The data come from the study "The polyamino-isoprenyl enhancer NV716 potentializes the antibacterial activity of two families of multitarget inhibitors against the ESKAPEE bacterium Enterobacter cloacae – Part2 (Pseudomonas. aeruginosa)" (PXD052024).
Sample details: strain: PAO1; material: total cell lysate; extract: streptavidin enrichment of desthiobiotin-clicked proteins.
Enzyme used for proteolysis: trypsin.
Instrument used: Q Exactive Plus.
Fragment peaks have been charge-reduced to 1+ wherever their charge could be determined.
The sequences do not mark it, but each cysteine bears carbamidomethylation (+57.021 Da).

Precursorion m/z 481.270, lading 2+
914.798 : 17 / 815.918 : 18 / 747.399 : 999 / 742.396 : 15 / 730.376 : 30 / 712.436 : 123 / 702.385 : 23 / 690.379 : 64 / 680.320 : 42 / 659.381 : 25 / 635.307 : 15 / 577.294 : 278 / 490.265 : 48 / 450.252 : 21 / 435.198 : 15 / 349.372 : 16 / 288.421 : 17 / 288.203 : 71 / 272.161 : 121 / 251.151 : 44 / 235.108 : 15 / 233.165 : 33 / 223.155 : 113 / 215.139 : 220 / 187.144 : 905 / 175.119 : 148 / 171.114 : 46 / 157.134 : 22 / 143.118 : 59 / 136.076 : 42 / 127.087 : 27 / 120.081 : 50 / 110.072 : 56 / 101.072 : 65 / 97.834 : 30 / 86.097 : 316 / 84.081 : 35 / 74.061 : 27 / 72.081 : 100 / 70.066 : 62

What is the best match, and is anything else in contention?
TLGLSSIDR
Confidence in the match: high

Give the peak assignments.
y(1)+ at 175.119, y(4)+ at 490.265, y(5)+ at 577.294, y(6)+ at 690.379, y(7)+ at 747.399, b(2)+ at 215.139, b(3)+ at 272.161, y(7)-NH3+ at 730.376, a(1)+ at 74.061, a(2)+ at 187.144, int. LG-CO at 143.118, int. LG at 171.114, L/I immonium at 86.097